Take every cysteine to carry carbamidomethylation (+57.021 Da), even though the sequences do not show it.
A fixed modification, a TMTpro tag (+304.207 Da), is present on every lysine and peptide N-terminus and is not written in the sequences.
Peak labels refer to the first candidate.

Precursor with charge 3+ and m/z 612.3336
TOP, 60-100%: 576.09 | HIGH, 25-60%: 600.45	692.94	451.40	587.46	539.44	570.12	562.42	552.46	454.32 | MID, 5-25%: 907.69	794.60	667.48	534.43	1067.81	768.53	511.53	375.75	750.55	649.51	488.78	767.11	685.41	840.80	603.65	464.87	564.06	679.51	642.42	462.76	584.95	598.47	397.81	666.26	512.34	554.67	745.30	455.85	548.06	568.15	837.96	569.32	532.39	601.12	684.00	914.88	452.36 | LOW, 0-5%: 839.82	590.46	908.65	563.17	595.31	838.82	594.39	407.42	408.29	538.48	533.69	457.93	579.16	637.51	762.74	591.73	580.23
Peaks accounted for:
ion	m/z
y1+	451.40
y2+	552.46
y3+	667.48
y4+	768.53
y5++	464.87
b2+	532.39
b3+	679.51
b4+	794.60
b5+	907.69
b5++	454.32
b7++	584.95
b8++	642.42
b9++	692.94
y3-H2O+	649.51
y4-H2O+	750.55
y7-H2O++	570.12
b7-H2O++	576.09
b6++ or y2-H2O+	534.43
y1+ 13C	452.36
b5+ 13C	908.65
Potential peptides:
#1 NIFDLCTDTK | 99%
Formula: C68[13C]14H133N15[15N]4O25S | Calculated mass: 1833.9792 Da | Precursor mass error: -0.1 ppm | Explained intensity: 52% | Backbone bonds with an ion: 8 of 9 | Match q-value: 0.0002 | Stretches of unproven order: N1-I2

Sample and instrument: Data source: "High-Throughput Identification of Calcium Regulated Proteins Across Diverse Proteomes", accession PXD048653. Taxon: Homo sapiens. The sample: strain: HEK293T; material: cell lysate, soluble fraction after heating; treatment: thermal gradient 42-62 °C (PISA). Digested with trypsin. Setup: Orbitrap Eclipse, CID. Expect fragment mass errors of up to 0.5 m/z.